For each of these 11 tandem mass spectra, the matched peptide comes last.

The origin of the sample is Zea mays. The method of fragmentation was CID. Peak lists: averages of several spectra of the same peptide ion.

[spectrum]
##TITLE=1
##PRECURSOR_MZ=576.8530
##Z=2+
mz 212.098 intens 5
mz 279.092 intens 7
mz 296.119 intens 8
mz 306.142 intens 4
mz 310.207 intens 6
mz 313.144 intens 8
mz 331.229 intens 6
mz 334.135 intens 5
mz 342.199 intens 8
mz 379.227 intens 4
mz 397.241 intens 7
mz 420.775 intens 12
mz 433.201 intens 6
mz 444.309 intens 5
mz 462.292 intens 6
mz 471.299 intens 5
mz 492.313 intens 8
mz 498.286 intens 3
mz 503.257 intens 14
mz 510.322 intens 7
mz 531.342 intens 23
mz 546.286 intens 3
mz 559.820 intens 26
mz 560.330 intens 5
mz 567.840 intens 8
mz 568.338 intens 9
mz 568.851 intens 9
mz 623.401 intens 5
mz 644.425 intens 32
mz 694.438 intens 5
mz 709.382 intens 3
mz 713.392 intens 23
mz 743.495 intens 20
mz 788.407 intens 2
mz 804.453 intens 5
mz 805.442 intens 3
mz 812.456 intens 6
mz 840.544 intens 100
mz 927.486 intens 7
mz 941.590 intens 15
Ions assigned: 840.544: y8, 644.425: y6, 531.342: y5, 743.495: y7, 941.590: y9, 420.775: y8(2+), 568.338: p-H2O(2+)+i, 296.119: b3-NH3, 313.144: b3, 567.840: p-H2O(2+), 510.322: int(PVLSI), 397.241: int(PVLS), 462.292: y9-H2O(2+), 331.229: y3, 310.207: int(PVL), 623.401: int(PVLSIL), 444.309: y4, 471.299: y9(2+), 212.098: b2, 804.453: b8-H2O, 805.442: b8-NH3, 709.382: b7
Call: NPTPVLSILAK 99%
Modified residues: none; Calculated monoisotopic mass: 1151.6914 Da

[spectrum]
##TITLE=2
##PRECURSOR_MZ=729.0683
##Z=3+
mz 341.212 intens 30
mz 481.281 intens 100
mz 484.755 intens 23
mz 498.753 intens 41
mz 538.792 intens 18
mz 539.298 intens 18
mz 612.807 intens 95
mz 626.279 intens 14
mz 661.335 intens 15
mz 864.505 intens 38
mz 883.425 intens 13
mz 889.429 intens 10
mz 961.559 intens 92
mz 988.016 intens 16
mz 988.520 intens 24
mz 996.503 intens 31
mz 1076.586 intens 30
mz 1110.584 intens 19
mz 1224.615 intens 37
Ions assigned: 481.281: y9(2+), 612.807: b11(2+), 961.559: y9, 498.753: b9(2+), 864.505: y8, 1224.615: b11, 996.503: b9, 1076.586: y10, 341.212: y3, 988.520: y18(2+)+i, 539.298: y10(2+)+i, 538.792: y10(2+), 988.016: y18(2+), 661.335: b12(2+), 626.279: b5, 883.425: b8
Call: PIYN(+0.98)HVTGLLDPPELIAPPK 90%
Modified residues: deamidation on N4; Calculated monoisotopic mass: 2184.1831 Da

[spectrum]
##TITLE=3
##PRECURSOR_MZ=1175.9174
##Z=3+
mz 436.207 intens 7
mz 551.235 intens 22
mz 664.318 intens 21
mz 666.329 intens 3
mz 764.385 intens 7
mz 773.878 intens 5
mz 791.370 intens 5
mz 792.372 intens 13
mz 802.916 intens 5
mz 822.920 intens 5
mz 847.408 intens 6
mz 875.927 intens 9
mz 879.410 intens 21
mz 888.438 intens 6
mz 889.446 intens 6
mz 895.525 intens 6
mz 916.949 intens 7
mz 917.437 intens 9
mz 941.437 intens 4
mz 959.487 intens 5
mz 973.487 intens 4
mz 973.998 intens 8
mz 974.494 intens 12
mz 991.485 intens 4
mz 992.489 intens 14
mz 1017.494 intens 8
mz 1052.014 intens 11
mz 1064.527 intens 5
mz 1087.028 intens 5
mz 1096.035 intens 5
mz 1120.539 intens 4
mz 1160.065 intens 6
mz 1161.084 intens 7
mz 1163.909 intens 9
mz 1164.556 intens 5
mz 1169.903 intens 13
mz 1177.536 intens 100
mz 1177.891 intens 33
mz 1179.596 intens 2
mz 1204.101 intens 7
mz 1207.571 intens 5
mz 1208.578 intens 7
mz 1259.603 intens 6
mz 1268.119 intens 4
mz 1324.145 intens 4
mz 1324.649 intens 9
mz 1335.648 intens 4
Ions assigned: 551.235: y5, 664.318: y6, 879.410: y8, 992.489: y9, 1169.903: p-H2O(3+), 792.372: y7, 974.494: y9-H2O, 1052.014: b21-NH3(2+), 875.927: y17(2+), 1324.649: b26(2+)+i, 917.437: b18(2+)+i, 973.998: b19(2+)+i, 1208.578: y11+i, 436.207: y4, 916.949: b18(2+), 764.385: b15-H2O(2+), 1160.065: b23(2+), 847.408: y16(2+), 888.438: b17(2+), 822.920: b16(2+), 1064.527: y20(2+), 1087.028: b22-H2O(2+), 1207.571: y11, 1096.035: b22(2+), 1120.539: y10, 973.487: b19(2+), 941.437: y18(2+), 1324.145: b26(2+), 1335.648: y12
Call: LVLDKPLDGGSDSTFVMGLSSAQSQLSQLDSSSR 90%
Modified residues: none; Calculated monoisotopic mass: 3524.7305 Da

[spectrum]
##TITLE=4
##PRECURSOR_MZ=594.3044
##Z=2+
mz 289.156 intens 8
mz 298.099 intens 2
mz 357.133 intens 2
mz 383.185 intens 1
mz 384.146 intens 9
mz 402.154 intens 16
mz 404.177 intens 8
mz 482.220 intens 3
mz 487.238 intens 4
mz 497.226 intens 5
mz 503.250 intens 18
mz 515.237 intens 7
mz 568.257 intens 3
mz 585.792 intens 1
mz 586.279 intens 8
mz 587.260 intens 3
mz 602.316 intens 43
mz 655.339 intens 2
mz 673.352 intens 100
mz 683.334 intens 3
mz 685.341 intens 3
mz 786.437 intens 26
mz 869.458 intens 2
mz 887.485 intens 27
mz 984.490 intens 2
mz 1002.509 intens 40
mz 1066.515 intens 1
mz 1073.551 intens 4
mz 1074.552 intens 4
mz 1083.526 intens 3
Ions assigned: 673.352: y7, 602.316: y6, 1002.509: y10, 887.485: y9, 786.437: y8, 503.250: y5, 402.154: b4, 384.146: b4-H2O, 404.177: y4, 289.156: y3, 586.279: b6, 515.237: b5, 497.226: b5-H2O, 487.238: a5, 1074.552: y11+i, 1073.551: y11, 685.341: b7, 568.257: b6-H2O, 655.339: y7-H2O, 984.490: y10-H2O, 869.458: y9-H2O, 585.792: p-NH3(2+)
Call: NADTIAVVDGGR 99%
Modified residues: none; Calculated monoisotopic mass: 1186.5942 Da

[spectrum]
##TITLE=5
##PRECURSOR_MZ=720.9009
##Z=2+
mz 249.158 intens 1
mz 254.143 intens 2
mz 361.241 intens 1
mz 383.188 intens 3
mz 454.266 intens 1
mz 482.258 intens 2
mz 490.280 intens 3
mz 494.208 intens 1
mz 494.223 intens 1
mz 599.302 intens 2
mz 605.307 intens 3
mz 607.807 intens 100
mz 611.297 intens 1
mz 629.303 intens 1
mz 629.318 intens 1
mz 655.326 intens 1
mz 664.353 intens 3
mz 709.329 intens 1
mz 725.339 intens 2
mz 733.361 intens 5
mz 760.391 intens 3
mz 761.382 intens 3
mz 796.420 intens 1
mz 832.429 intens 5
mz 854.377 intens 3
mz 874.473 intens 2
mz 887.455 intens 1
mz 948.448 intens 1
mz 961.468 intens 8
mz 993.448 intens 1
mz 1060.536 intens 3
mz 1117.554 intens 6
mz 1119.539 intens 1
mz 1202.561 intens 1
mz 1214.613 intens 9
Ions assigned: 607.807: y11(2+), 1214.613: y11, 961.468: y8, 1117.554: y10, 832.429: y7, 733.361: y6, 1060.536: y9, 664.353: y12(2+), 383.188: int(PGVE), 490.280: y4, 605.307: y5, 254.143: int(PGV), 482.258: int(PGVEV), 361.241: y3
Call: LLPGVEVQDEITK 99%
Modified residues: none; Calculated monoisotopic mass: 1439.7872 Da

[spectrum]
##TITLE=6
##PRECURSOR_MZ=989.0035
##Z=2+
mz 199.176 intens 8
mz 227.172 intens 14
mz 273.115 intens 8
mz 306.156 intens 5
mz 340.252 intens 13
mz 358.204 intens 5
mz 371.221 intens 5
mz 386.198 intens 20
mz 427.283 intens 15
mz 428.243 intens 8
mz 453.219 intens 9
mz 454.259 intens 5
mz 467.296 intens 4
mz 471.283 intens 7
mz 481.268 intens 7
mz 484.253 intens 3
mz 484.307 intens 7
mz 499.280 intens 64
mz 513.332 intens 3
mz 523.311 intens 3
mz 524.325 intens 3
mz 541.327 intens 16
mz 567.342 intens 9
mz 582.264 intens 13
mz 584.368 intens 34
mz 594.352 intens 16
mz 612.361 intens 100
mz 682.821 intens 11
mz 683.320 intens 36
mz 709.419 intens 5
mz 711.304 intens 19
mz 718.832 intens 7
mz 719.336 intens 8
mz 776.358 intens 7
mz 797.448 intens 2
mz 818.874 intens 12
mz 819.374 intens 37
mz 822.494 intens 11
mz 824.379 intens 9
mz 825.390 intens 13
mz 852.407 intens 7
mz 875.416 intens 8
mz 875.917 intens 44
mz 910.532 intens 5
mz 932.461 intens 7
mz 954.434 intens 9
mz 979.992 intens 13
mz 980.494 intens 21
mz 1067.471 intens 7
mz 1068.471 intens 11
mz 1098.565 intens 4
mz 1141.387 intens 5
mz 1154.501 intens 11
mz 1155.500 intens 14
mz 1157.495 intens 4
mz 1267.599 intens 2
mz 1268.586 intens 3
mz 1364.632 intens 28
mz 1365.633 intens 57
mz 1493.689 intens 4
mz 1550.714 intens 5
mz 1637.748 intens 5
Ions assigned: 612.361: b7, 1365.633: y11, 875.917: y16(2+), 819.374: y15(2+), 683.320: y11(2+), 584.368: a7, 980.494: p-NH3(2+), 711.304: y5, 541.327: b6, 594.352: b7-H2O, 427.283: b4, 227.172: b2, 1155.500: y9, 979.992: p-H2O(2+), 582.264: y4, 340.252: b3, 1068.471: y8, 822.494: b9, 824.379: y6, 453.219: y3, 273.115: int(SGGA), 719.336: y12(2+)+i, 199.176: a2, 484.307: b5, 718.832: y12(2+), 932.461: y17(2+), 1550.714: y14, 709.419: b8, 1637.748: y15, 306.156: y2, 371.221: int(LISG), 1493.689: y13, 523.311: b6-H2O, 1268.586: y10, 513.332: a6
Call: LLISGGAPLSN(+0.98)EIEEFMR 99%
Modified residues: deamidation on N11; Calculated monoisotopic mass: 1975.9925 Da

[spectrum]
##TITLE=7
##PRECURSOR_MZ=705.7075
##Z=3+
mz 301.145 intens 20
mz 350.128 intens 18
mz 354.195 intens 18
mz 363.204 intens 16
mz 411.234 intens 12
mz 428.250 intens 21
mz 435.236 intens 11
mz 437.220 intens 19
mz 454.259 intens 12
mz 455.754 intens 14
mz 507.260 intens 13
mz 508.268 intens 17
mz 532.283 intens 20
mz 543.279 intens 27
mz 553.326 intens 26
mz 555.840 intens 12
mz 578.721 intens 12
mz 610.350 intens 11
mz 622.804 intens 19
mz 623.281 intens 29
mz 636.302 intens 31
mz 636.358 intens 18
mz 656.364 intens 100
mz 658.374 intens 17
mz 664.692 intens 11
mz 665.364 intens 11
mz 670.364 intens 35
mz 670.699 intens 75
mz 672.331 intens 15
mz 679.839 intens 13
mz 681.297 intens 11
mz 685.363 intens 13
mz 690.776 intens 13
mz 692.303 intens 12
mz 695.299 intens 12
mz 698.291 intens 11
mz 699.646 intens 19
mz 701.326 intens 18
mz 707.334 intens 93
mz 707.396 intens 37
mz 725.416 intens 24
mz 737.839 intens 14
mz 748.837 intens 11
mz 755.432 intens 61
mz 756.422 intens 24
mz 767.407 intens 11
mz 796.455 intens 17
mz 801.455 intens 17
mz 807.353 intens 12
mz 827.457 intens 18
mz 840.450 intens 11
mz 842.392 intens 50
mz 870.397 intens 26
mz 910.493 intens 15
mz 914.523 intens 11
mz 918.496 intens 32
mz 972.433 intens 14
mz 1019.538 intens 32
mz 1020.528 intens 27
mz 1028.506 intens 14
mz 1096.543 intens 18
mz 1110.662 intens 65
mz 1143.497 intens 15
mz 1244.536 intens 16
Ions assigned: 656.364: y6, 755.432: y7, 707.396: b8-H2O, 1019.538: y9, 918.496: y8, 543.279: y5, 1020.528: y9+i, 553.326: b6, 725.416: b8, 428.250: y4, 301.145: int(TAAG), 622.804: y12-H2O(2+), 636.358: b7-H2O, 1096.543: b13, 796.455: b9, 910.493: b11, 454.259: b5, 411.234: y4-NH3
Call: PLTAAVTAAGGN(+0.98)ATYVLDGVPR 99%
Modified residues: deamidation on N12; Calculated monoisotopic mass: 2114.1008 Da

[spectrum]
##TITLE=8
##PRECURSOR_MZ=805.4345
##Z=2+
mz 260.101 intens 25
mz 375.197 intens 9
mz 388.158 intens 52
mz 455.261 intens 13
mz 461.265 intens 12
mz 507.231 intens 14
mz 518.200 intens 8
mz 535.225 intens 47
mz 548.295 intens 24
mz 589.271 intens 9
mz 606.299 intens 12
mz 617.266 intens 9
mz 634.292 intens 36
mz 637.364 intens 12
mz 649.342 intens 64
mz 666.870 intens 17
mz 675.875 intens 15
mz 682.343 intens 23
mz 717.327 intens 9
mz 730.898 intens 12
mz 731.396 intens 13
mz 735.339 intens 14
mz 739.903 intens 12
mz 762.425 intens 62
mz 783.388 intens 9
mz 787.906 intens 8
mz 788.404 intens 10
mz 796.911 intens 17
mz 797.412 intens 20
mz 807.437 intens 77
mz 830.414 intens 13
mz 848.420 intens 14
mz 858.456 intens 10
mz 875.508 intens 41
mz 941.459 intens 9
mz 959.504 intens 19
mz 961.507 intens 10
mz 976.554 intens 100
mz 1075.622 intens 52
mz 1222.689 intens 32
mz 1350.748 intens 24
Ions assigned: 976.554: y9, 649.342: y6, 762.425: y7, 1075.622: y10, 388.158: b3, 535.225: b4, 875.508: y8, 634.292: b5, 1222.689: y11, 260.101: b2, 548.295: y5, 1350.748: y12, 797.412: p-NH3(2+)+i, 796.911: p-NH3(2+), 666.870: y12-H2O(2+), 675.875: y12(2+), 507.231: a4, 735.339: b6, 848.420: b7, 830.414: b7-H2O, 731.396: y13-NH3(2+), 461.265: y4, 739.903: y13(2+), 730.898: y13-H2O(2+), 606.299: a5, 961.507: b8, 617.266: b5-NH3, 717.327: b6-H2O, 375.197: int(QFV), 518.200: b4-NH3
Call: MQQFVTLITSSINK 99%
Modified residues: none; Calculated monoisotopic mass: 1608.8545 Da

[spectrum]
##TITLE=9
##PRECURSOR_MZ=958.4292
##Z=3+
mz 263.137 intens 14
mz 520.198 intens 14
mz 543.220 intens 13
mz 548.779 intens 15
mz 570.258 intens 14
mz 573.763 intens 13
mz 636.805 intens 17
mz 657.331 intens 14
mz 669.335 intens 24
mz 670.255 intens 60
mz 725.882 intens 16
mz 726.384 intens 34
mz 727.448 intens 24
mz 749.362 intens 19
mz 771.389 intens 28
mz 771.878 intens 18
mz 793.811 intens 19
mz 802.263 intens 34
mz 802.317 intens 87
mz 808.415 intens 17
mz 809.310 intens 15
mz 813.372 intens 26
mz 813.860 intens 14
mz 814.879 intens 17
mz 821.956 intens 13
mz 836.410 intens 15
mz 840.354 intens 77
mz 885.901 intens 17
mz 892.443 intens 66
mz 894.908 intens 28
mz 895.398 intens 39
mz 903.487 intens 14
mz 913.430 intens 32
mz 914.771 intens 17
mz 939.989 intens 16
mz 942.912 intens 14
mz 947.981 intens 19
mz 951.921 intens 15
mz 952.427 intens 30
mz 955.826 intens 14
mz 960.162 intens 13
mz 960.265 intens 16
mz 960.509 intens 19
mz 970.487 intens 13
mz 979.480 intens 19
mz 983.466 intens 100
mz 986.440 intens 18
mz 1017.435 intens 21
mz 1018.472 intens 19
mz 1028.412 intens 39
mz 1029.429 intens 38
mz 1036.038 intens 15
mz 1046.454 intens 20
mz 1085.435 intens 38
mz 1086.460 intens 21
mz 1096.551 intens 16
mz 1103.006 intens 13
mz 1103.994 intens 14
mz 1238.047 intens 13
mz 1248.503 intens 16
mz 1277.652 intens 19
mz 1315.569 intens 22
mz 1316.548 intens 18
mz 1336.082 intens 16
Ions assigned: 802.317: y14(2+), 840.354: y7, 670.255: y5, 895.398: b16(2+)+i, 1028.412: y9, 1029.429: y9+i, 1085.435: y10, 952.427: b18(2+)+i, 894.908: b16(2+), 813.372: b15(2+), 1017.435: b19(2+), 885.901: b16-H2O(2+), 1248.503: y11, 951.921: b18(2+), 813.860: b15(2+)+i, 942.912: b18-H2O(2+), 543.220: y10(2+)
Call: LMGDFNLHGLTAPEEYGGMGLGYMYH 90%
Modified residues: none; Calculated monoisotopic mass: 2872.2659 Da

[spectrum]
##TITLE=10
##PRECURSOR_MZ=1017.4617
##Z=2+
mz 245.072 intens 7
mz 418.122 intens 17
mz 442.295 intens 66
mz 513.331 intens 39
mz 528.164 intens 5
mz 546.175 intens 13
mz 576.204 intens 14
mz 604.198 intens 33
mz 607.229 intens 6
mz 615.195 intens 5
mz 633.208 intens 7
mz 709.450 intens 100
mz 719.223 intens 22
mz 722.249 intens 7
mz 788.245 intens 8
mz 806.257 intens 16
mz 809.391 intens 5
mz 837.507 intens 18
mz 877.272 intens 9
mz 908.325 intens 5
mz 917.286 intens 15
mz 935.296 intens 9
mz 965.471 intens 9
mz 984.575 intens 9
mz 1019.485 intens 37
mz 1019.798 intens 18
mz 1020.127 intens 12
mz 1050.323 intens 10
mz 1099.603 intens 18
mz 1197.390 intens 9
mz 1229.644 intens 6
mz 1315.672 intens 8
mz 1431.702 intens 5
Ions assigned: 709.450: y7, 442.295: y4, 513.331: y5, 604.198: b4, 719.223: b5, 837.507: y8, 1099.603: y10, 418.122: b3, 806.257: b6, 917.286: b7-H2O, 576.204: a4, 546.175: int(EDWD), 1050.323: b8, 984.575: y9, 1197.390: b9, 935.296: b7, 1315.672: y12, 788.245: b6-H2O, 245.072: int(ED)
Call: (+42.01)-MEDWDSEDFQPVAPVVK 99%
Modified residues: acetylation on the N-terminus; Calculated monoisotopic mass: 2032.9088 Da

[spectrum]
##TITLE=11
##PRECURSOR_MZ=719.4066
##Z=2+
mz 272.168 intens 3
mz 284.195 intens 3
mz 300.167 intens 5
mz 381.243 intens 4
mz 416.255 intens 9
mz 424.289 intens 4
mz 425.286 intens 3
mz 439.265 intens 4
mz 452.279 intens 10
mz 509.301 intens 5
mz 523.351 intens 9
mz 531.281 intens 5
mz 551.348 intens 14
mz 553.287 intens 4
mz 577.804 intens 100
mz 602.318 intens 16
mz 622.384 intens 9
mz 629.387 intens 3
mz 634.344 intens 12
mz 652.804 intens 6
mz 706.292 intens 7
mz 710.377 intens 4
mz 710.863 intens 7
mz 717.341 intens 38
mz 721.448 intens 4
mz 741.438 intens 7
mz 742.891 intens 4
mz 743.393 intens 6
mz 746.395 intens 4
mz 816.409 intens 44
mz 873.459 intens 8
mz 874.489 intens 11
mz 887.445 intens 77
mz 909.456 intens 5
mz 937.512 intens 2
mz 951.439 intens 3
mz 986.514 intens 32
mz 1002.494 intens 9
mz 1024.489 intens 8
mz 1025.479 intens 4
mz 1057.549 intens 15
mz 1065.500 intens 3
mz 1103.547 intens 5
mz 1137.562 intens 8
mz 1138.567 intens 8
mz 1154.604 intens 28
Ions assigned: 577.804: y12(2+), 887.445: y9, 816.409: y8, 717.341: y7, 986.514: y10, 1154.604: y12, 602.318: y6, 1057.549: y11, 551.348: b6, 634.344: y13(2+), 452.279: b5, 523.351: a6, 622.384: b7, 416.255: y4, 1138.567: y12-NH3+i, 1137.562: y12-NH3, 531.281: y5, 553.287: int(PAVAVD), 721.448: b8, 424.289: a5, 381.243: b4, 284.195: b3
Call: LGLPAVAVDADAGLR 99%
Modified residues: none; Calculated monoisotopic mass: 1436.7987 Da